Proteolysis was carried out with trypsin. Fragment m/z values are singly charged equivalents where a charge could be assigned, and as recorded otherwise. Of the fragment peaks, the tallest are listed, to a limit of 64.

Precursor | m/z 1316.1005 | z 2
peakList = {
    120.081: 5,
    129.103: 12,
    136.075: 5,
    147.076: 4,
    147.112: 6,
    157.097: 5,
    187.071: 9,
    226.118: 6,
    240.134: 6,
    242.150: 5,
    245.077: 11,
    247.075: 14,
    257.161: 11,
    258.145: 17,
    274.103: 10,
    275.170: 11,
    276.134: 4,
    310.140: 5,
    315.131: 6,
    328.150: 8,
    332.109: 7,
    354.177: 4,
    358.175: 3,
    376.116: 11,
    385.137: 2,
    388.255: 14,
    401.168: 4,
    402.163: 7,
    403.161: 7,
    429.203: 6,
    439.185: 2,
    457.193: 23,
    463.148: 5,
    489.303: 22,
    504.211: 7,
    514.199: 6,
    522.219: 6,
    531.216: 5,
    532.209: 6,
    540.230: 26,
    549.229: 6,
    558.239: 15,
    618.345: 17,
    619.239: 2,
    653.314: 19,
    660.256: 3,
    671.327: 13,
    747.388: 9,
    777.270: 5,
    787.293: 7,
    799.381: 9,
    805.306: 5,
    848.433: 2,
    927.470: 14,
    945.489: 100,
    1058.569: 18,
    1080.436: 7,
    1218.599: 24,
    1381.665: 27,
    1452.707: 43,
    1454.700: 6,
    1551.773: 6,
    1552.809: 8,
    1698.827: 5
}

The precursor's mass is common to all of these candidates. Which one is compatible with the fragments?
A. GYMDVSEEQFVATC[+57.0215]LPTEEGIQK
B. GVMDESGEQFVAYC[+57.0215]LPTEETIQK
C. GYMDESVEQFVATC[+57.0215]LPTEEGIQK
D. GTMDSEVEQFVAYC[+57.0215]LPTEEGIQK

The answer is B.

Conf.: very strong
Peak labels:
  945.489 y8
  1452.707 y12
  1381.665 y11
  1218.599 y10
  457.193 internal PTEE
  489.303 y4
  1058.569 y9
  258.145 y2-NH3
  618.345 y5
  558.239 internal PTEET
  388.255 y3
  247.075 internal MD
  927.470 y8-H2O
  671.327 internal PTEETI
  129.103 a2
  275.170 y2
  257.161 y2-H2O
  245.077 internal DE
  376.116 internal MDE
  274.103 internal ESG
  747.388 y6
  187.071 internal GE
  328.150 internal PTE
  403.161 b4
  1080.436 b10
  787.293 b8-H2O
  504.211 a5
  402.163 internal SGEQ
  332.109 internal DES
  315.131 internal GEQ
  1551.773 y13
  532.209 b5
  514.199 b5-H2O
  147.112 y1
  242.150 internal IQ
  310.140 internal PTE-H2O
  157.097 b2
  805.306 b8
  136.075 imm Y
  1698.827 y14
  463.148 internal MDES
  120.081 imm F
  276.134 internal QF
  848.433 y7
  619.239 b6